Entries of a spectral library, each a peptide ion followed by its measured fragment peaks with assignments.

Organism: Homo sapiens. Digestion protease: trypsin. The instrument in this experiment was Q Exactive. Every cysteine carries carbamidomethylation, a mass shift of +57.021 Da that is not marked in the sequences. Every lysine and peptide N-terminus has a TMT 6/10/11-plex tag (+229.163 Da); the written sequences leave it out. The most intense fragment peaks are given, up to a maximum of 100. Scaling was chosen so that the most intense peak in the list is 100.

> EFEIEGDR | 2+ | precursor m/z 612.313
110.071:15
112.087:20 = immonium R-NH3
115.086:11
116.071:20
120.081:28 = immonium F
136.076:19
139.087:5
141.065:4
149.045:9
158.056:5
158.092:37 = y1-NH3
167.055:13
167.081:18
175.119:97 = y1
175.156:7
176.159:9
187.071:4
188.159:13
195.077:20
197.128:5
201.087:8
201.123:7
202.071:4
212.102:5
213.087:9
215.066:6
215.139:6
221.084:4
227.102:6
229.119:5
230.066:8
230.170:100 = intact tag
239.094:20
241.082:5
241.092:5
243.134:9
244.093:4
248.181:4
249.123:7
255.145:8
259.074:35
269.124:7
272.172:4
277.118:16
285.010:23
287.007:13
287.135:5
299.062:17
301.059:9
303.020:7
315.259:10
330.147:5
331.218:13 = a1
343.254:13
344.975:6
347.167:28 = y3
355.070:19
356.069:4
357.066:16
358.144:9
359.212:27 = b1
374.260:6
376.275:53
414.290:7
417.246:12
419.993:4
420.993:11
447.313:7
459.183:5 = y4-NH3
473.328:11
474.265:4
476.213:4 = y4
483.312:19
489.358:16
501.320:5
506.280:18 = b2
563.328:11
572.332:9
589.294:13 = y5
607.329:16 = a3
618.399:5
619.409:6
621.399:7
635.323:60 = b3
643.342:11
709.410:8
719.449:10
720.409:5 = a4
727.419:8
748.408:12 = b4
783.398:6
822.504:5
865.405:11 = y7
877.450:8 = b5
967.522:9
968.519:10
985.536:4
986.529:8
1048.459:10
1065.484:24
Posterior probability: 0.90

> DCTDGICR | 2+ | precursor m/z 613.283
110.071:14
112.050:3
112.087:10 = immonium R-NH3
113.070:2
115.086:8
116.070:9
121.028:3
133.043:12 = immonium C(cam)
136.076:14
143.117:4
146.060:4
157.108:3 = y1-H2O
158.092:19 = y1-NH3
158.136:3
159.076:2
171.113:2
175.119:44 = y1
175.156:11
176.159:18
183.112:8
188.159:21
198.087:3
203.059:3
211.108:3
226.118:6
227.113:3
230.170:100 = intact tag
241.081:3
244.140:3
245.124:8
248.180:5
249.131:3
250.118:5
255.145:3
259.197:3
262.150:52
262.164:3
273.212:3
285.008:2
286.010:3
287.191:6
303.222:15
313.243:3
318.123:11 = y2-NH3
331.217:29
335.151:3 = y2
345.197:8 = b1
359.212:6
366.176:5
376.150:4
376.275:11
383.203:6
388.239:3
400.230:7
404.272:3
414.246:3
416.234:6
432.265:12
450.276:13
459.276:6
460.260:5
487.271:11
487.307:3
505.255:26 = y4
529.282:2
544.293:4
547.292:4
569.313:4
576.354:3
577.360:6
579.363:4
588.318:10
595.329:3
600.360:3
604.300:3
606.277:3 = b3
620.273:4 = y5
638.299:3
647.327:7
648.330:8
721.299:21 = b4
761.386:3
765.426:3
778.322:21 = b5
798.455:5
826.449:7
863.411:6 = a6
867.407:3
881.356:9 = y7
891.401:3 = b6
963.458:3
964.464:4
995.517:3
1050.538:2
1051.534:4
1066.555:8
1067.467:3
1067.558:24
1068.427:7
1068.550:24
Posterior probability: 0.90

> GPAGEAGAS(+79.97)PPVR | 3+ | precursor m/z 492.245
110.071:5
112.087:2 = immonium R-NH3
115.021:2
116.016:2
116.070:3
119.049:3
120.080:3
134.044:2
136.076:41
139.086:5
141.102:2
145.043:3
155.081:3
158.092:4 = y1-NH3
159.076:2
167.081:7
169.133:2
170.045:4
173.038:9
175.119:15 = y1
175.156:2
176.159:3
181.061:4
187.071:6
188.070:2
188.159:3
190.053:2
195.076:2
197.055:2
197.128:2
198.087:2
199.071:2
201.033:17
201.123:2
227.066:4
230.170:44 = intact tag
233.092:2
234.649:3 = y4++
245.076:6
248.058:2
248.180:4
251.102:8
264.134:2
269.160:2 = y5-H3PO4++
274.187:2 = y2
284.069:2
287.191:12 = b1
302.080:6
312.064:4
313.243:3
329.193:2
330.075:11
331.254:3
343.254:2
344.124:3
345.196:4
354.213:2 = y3-NH3
355.106:4
359.212:5
359.248:3
371.240:11 = y3
376.275:100
381.087:5
384.243:2 = b2
386.259:2
427.090:2
427.286:9 = a3
442.321:2
445.101:2
446.244:5
451.265:2 = y4-NH3
455.281:14 = b3
468.292:14 = y4
473.256:4
475.344:4
484.308:2 = a4
512.302:18 = b4
516.262:2
520.287:5
537.315:4 = y5-H3PO4
539.338:27
547.293:5
558.344:2
575.286:12
604.387:3
605.343:3
608.350:4 = y6-H3PO4
611.297:2
613.350:11 = a5
636.356:5
641.345:18 = b5
654.365:10
659.397:2
665.371:12 = y7-H3PO4
672.339:2
712.379:2 = b6
715.380:2
736.410:6 = y8-H3PO4
743.376:3
747.386:2
Posterior probability: 0.99

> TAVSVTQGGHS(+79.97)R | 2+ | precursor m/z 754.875
110.071:51 = immonium H
112.087:10 = immonium R-NH3
175.118:33 = y1
176.159:20
188.159:26
195.087:17
224.114:9
230.170:100 = intact tag
248.180:24
250.708:9
287.190:9
303.222:24 = a1
321.167:18
331.218:45 = b1
364.172:19
389.251:9
402.254:68 = b2
478.215:17
501.322:44 = b3
520.192:10
528.978:9
546.245:13
570.341:9 = b4-H2O
588.355:24 = b4
602.834:9
606.277:11
615.345:16
627.345:13
632.869:9
635.850:17
644.857:11
648.350:13
656.860:40
665.866:26
675.869:13
696.882:13
697.371:10
705.883:83 = precursor-H3PO4++
714.889:25
724.347:16 = y7-H3PO4
733.600:9
788.471:14 = b6
821.407:10
910.449:29 = y9-H3PO4
916.532:10 = b7
1009.513:20 = y10-H3PO4
1080.556:18 = y11-H3PO4
1181.598:26
1209.615:15
1235.622:15
1237.653:12
1252.643:36
1253.633:61
1271.640:14
Posterior probability: 0.98